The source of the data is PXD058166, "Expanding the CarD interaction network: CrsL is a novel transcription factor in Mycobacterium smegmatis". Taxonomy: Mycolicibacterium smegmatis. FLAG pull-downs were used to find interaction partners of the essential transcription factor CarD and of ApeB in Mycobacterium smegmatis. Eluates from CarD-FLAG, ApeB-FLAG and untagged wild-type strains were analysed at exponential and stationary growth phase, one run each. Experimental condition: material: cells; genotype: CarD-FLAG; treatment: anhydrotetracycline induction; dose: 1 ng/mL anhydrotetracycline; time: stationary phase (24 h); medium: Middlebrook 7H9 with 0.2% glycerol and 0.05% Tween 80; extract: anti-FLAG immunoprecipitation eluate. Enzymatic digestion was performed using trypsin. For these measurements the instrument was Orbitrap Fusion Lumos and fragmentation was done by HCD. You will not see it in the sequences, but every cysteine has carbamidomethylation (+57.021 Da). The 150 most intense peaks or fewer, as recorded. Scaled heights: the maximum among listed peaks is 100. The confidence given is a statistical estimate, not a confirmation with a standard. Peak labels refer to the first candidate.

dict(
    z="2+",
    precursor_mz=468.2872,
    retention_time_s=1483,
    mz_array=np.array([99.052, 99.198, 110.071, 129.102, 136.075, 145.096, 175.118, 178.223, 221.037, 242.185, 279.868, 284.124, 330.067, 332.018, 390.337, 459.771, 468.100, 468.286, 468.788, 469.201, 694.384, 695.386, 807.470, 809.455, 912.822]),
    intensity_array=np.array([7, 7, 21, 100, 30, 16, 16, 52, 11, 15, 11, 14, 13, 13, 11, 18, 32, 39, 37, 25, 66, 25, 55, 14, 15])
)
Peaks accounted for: [(175.118, "y1 +R"), (694.384, "y6"), (807.470, "y7 +L"), (242.185, "b2 +KL"), (459.771, "precursor-NH3++"), (468.286, "precursor++"), (468.788, "precursor++ isotope"), (695.386, "y6 isotope")]
Candidate sequences:
  KLFSALTR (0.90)
PTMs: none
Formula: C43H74N12O11
Calculated monoisotopic mass: 934.5600 Da
Error: -0.2 ppm
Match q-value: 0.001
Taxon: Mycolicibacterium smegmatis
Observed mass: 934.560 Da
Order taken from the database: F3-T7